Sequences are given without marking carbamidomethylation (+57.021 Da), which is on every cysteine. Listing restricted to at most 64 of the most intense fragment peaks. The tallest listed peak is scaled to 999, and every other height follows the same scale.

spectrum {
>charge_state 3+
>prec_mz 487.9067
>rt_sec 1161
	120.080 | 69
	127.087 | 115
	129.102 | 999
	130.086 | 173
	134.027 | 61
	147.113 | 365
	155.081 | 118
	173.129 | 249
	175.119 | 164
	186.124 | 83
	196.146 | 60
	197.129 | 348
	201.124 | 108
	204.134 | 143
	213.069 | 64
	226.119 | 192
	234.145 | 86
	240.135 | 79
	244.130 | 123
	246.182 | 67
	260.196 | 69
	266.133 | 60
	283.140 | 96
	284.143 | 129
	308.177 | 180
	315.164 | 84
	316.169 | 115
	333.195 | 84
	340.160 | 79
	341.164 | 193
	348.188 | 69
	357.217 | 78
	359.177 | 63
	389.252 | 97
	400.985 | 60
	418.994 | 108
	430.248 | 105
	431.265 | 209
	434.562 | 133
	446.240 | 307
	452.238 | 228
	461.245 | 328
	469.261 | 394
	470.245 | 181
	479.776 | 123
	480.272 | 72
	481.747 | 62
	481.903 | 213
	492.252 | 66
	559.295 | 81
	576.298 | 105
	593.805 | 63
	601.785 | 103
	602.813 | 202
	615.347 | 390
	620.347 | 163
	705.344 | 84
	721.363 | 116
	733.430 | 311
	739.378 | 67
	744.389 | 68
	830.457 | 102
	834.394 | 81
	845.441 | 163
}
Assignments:
y1: 147.113
y2: 234.145
y3: 348.188
y5: 576.298
y6: 705.344
y7: 834.394
y8^2+: 481.747
y1-H2O: 129.102
y1-NH3: 130.086
y10-H2O^2+: 601.785
prec-H2O^3+: 481.903
Putative peptide: QLEEKQ[Deamidated]EDLNSK
Reliability: 80%
Alternative assignments: Q[Deamidated]LEEKQEDLNSK (confidence 10%)
Precursor neutral mass: 1460.698 Da

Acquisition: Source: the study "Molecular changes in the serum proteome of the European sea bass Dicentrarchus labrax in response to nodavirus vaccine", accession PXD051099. The analysed material came from Dicentrarchus labrax. Experimental condition: material: blood serum. Proteolytic enzyme: trypsin. The measurements were made on Orbitrap Exploris 480.